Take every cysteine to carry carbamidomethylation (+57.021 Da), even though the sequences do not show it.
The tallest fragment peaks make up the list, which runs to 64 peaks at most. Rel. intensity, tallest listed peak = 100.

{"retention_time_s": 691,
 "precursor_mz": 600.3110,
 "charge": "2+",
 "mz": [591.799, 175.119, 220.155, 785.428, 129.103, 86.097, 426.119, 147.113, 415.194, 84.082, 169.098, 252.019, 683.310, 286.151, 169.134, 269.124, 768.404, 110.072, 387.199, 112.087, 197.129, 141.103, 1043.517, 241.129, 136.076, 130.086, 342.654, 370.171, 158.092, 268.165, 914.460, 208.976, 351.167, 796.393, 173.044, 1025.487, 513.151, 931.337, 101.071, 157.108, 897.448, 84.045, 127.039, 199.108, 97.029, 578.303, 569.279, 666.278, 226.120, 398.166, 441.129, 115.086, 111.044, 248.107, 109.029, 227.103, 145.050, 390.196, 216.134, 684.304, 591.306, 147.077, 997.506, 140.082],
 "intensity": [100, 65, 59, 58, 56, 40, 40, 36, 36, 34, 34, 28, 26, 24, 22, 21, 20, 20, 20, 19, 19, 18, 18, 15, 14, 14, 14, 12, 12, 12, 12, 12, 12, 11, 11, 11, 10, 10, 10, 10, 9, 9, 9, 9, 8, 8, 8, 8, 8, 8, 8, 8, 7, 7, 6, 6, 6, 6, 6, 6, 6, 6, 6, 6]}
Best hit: REEPGNITQR
Certainty: 99%
Molecular formula: C48H82N18O18
Monoisotopic mass: 1198.6054 Da
Mass error: +1.7 ppm
Bond coverage: 8 of 9
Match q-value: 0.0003
Measured neutral mass: 1198.607 Da
Residues the ladder does not order: P4-G5
Labelled peaks:
ion	m/z
Imm-E-H2O	84.045
Imm-L/I	86.097
Imm-Q	101.071
Imm-R-NH3	112.087
y1-H2O	157.108
y1-NH3	158.092
y1	175.119
int(EP-CO)	199.108
int(EP)	227.103
b2-NH3	269.124
b2	286.151
a3	387.199
b3-NH3	398.166
b3	415.194
b5	569.279
prec-H2O++	591.306
prec-NH3++	591.799
b6-NH3	666.278
b6	683.310
y7-NH3	768.404
y7	785.428
b7	796.393
b8	897.448
y8	914.460
a9	997.506
b9	1025.487
y9	1043.517

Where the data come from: Digested with trypsin. The instrument in this experiment was Q Exactive HF; ions were fragmented by HCD.